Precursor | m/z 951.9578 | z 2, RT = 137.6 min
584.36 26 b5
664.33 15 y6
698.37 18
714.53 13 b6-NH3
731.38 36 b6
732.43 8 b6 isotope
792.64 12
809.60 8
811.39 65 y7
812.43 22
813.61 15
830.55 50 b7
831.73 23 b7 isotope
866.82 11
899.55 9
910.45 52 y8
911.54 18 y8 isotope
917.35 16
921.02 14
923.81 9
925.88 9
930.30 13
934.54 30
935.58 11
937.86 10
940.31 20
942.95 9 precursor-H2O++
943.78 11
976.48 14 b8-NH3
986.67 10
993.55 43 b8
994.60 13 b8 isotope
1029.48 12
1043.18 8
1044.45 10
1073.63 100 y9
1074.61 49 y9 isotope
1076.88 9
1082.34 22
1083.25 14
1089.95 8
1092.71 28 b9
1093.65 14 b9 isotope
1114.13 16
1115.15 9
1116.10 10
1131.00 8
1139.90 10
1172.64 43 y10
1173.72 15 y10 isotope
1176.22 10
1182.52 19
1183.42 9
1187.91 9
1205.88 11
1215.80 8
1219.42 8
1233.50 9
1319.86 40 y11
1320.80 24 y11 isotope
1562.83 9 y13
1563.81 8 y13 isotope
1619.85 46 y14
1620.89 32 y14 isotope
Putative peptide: [+57.0215]-IIGNEFVYVFDDEASK - leaning, 75%
Neutral mass: 1901.901 Da

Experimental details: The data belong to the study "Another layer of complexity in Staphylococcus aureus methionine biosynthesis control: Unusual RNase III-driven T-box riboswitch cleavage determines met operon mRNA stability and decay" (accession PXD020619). Organism(s): Staphylococcus aureus subsp. aureus str. Newman. Sample conditions: strain: Newman; material: cells; medium: chemically defined medium without methionine; treatment: methionine addition after methionine deprivation; dose: 10 mM methionine; time: 60 min after methionine addition; method: Orbitrap Elite, label-free. Peptides were generated by digestion with trypsin. Tandem mass spectra were obtained by CID. Fragment m/z values are accurate only to about 0.5.